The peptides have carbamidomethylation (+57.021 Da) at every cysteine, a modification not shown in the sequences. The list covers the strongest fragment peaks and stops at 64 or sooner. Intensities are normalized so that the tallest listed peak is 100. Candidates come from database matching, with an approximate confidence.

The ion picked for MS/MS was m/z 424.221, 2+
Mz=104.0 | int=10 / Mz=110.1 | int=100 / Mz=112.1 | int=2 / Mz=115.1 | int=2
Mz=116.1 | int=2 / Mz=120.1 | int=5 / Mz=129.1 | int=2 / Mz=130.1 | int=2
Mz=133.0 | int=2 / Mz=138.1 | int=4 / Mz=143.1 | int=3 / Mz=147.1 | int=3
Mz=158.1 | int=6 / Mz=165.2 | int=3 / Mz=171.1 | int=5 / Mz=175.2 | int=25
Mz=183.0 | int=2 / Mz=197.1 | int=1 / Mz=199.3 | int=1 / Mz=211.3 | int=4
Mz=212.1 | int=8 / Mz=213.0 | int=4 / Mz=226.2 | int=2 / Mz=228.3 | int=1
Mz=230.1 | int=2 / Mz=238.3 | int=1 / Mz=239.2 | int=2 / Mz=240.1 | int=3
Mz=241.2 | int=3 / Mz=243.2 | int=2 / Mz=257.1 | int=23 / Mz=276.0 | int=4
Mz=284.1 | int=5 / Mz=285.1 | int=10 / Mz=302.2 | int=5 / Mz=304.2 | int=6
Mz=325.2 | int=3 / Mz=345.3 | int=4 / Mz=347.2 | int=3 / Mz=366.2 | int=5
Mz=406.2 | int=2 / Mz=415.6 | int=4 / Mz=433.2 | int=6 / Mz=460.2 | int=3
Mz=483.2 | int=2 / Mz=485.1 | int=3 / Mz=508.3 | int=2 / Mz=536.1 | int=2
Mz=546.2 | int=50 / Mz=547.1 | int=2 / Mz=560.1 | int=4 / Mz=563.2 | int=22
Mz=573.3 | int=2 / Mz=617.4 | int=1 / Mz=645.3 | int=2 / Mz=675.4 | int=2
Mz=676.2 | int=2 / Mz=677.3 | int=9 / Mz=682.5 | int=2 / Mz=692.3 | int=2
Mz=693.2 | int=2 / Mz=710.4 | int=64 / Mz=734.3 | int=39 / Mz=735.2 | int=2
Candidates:
- LGMLEER (very high)
Formula: C35H62N10O12S
Explained intensity: 36%
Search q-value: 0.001
Precursor neutral mass: 846.427 Da
Peak assignments: 175.2 (y1), 304.2 (y2), 433.2 (y3), 546.2 (y4), 677.3 (y5), 734.3 (y6), 171.1 (b2), 302.2 (b3), 158.1 (y1-NH3), 284.1 (b3-H2O), 285.1 (b3-NH3), 143.1 (a2), 104.0 (M immonium), 547.1 (y4+i), 735.2 (y6+i)

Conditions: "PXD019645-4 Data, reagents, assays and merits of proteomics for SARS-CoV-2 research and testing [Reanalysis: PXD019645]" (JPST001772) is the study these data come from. The proteins were cleaved with trypsin. The instrument in this experiment was Orbitrap Fusion Lumos. Fragment tolerance: 0.5 m/z.